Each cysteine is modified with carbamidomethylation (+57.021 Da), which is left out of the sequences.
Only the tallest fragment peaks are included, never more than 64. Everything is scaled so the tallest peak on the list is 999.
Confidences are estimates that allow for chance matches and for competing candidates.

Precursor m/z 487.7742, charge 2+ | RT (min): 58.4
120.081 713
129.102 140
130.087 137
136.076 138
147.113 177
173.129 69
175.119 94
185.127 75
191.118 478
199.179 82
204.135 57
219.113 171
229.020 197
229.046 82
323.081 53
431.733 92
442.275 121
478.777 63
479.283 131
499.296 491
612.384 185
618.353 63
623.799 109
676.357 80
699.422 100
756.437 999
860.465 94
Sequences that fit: {"AFGSLGPGLR": "99%"}
Modified residues: none
Formula: C44H71N13O12
Monoisotopic mass: 973.5345 Da
Mass error: -0.7 ppm
Backbone bonds with an ion: 6 of 9
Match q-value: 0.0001
Protein match: Melanoma-associated antigen D4 (MAGED4, Q96JG8)
Protein positions: 58-67
Species: Homo sapiens
Order not shown by the fragments: A1-F2, P7-L9
Annotation: 120.081 immonium F, 175.119 y(1), 191.118 a(2), 219.113 b(2), 442.275 y(4), 499.296 y(5), 612.384 y(6), 699.422 y(7), 756.437 y(8)

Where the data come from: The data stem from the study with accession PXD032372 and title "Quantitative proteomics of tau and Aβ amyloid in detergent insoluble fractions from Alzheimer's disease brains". The sample comes from Homo sapiens. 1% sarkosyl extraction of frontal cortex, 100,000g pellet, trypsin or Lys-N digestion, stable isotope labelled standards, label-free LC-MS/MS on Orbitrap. Sample conditions: material: frontal cortex; clinical group: Alzheimer's disease. Proteolysis: trypsin. Instrument = Orbitrap Eclipse; fragmentation = HCD.